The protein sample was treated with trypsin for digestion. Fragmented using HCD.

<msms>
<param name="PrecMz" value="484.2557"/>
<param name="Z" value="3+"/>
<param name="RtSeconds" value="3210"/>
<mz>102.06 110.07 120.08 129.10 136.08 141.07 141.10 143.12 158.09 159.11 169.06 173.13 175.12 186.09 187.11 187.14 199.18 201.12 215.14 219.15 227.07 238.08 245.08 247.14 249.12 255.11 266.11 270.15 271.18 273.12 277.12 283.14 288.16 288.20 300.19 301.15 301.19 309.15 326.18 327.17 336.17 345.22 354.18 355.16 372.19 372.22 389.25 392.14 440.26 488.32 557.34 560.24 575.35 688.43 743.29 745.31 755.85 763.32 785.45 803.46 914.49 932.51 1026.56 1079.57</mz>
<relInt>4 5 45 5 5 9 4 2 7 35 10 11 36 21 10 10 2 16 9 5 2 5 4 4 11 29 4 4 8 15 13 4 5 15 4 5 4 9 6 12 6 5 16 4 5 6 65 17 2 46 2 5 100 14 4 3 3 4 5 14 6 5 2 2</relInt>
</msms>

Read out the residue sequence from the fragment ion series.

The precursor ion (m/z 484.2557, charge 3+) has a neutral mass of 1449.745 Da.

Beginning at water plus a proton (19.018), read the y ions from the C-terminus:
y1 175.12: +156.10 = R
y2 288.20: +113.08 = L/I
y3 389.25: +101.05 = T
y4 488.32: +99.07 = V
y5 575.35: +87.03 = S
y6 688.43: +113.08 = L/I
y7 803.46: +115.03 = D
y8 932.51: +129.05 = E
y9 1079.57: +147.06 = F
Taking the last y ion from MH+ leaves 371.18 = a stretch of undetermined residues

Beginning at a proton (1.007), read the b ions from the N-terminus:
b2 186.09: +185.08 = tentatively A + N, or G + Q, order unknown
b3 273.12: +87.03 = S
b4 372.19: +99.07 = V
b? 763.32: +391.13 = a stretch of undetermined residues

Sequence with mass gaps: <gap 185.08>SVFEDLSVTLR. Each L may be isoleucine.

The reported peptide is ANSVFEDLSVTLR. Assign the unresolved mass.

- AN: calculated 185.080, observed 185.08
The peptide's calculated mass is 1449.746 Da.

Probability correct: 99%
Identified fragments:
ion	m/z
y1	175.12
y2	288.20
y3	389.25
y4	488.32
y5	575.35
y6	688.43
y7	803.46
y8	932.51
y9	1079.57
b2	186.09
b3	273.12
b4	372.19
b7	763.32
y2-NH3	271.18
y3-NH3	372.22
y5-H2O	557.34
y7-H2O	785.45
y8-H2O	914.49
b2-NH3	169.06
b3-H2O	255.11
b4-H2O	354.18
b4-NH3	355.16
b7-H2O	745.31
a2	158.09
SV-CO internal	159.11
LS-CO internal	173.13
SV internal	187.11
TL-CO internal	187.14
LS internal	201.12
TL internal	215.14
VF-CO internal	219.15
ED-H2O internal	227.07
ED internal	245.08
VF internal	247.14
FE-CO internal	249.12
SVT-H2O internal	270.15
FE internal	277.12
NSV-H2O internal	283.14
SVT internal	288.16
LSV internal	300.19
NSV internal	301.15
FED internal	392.14
immonium E	102.06
immonium F	120.08